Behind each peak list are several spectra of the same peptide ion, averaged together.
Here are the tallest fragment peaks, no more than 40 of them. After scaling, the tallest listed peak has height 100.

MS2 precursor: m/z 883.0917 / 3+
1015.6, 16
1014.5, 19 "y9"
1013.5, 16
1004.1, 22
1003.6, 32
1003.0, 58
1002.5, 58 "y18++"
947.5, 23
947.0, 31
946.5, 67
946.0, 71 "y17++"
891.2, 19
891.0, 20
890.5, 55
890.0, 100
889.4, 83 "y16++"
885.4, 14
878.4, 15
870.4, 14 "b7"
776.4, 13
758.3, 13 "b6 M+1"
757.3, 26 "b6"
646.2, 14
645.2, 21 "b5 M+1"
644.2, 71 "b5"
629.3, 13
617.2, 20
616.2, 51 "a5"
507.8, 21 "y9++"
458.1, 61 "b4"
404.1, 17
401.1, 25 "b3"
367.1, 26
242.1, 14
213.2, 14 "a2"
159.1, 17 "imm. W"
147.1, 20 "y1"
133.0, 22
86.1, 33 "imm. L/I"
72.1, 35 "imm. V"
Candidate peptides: {"Q[Gln->pyro-Glu]EC[Carbamidomethyl]GWLLPTMMGFVPADVELDKK": "probable"}

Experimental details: Sample: Rattus norvegicus. Fragmentation method: CID. The fragment scans are low resolution (about ±0.5 m/z).